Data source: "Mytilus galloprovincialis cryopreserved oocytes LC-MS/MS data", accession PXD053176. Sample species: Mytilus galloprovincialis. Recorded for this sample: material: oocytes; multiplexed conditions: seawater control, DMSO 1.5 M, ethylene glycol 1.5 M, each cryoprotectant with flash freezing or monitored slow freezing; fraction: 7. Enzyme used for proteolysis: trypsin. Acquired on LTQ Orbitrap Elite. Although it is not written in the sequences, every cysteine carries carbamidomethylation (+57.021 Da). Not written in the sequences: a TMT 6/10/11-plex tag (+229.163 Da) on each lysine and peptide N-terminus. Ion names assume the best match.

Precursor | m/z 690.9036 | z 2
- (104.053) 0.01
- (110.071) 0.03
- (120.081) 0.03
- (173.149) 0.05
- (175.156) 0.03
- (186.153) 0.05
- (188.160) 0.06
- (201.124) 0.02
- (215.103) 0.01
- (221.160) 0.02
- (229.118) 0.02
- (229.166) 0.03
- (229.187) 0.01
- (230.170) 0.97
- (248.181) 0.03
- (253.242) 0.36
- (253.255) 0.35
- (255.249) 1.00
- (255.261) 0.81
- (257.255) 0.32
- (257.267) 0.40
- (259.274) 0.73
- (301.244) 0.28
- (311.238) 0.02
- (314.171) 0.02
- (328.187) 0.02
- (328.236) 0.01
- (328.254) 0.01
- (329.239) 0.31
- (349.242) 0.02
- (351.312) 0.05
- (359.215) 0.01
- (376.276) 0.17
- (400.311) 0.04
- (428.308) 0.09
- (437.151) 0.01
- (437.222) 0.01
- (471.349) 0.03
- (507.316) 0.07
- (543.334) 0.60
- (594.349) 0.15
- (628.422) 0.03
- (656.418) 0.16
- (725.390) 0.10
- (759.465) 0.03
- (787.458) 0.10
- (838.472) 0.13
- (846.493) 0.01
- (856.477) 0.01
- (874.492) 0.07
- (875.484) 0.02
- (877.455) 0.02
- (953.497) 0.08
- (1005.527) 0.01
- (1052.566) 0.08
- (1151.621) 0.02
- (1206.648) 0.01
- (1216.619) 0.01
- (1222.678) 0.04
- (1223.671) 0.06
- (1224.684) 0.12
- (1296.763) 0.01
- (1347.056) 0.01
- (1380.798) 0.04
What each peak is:
376.276: y1 +K
507.316: y2 +M
594.349: y3 +S
725.390: y4 +M
838.472: y5 +L
953.497: y6 +D
1052.566: y7 +V
329.239: b1 +V
428.308: b2 +V
543.334: b3 +D
656.418: b4 +L
787.458: b5 +M
874.492: b6 +S
1005.527: b7 +M
856.477: b6-H2O
301.244: a1
400.311: a2
628.422: a4
759.465: a5
846.493: a6
1380.798: prec
328.187: int VDL
104.053: imm M
230.170: whole tag
Potential peptides:
1. VVDLMSMK (confidence 0.99)
Mods: only the fixed ones; Formula: C55[13C]8H111N11[15N]2O16S2; Error: +0.3 ppm; Matched intensity: 42%; Cleavages seen: 7 of 7; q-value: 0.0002; Protein: Phospholipase B-like (MGAL_10B003216, A0A8B6FWM5); Protein's organism: Mytilus galloprovincialis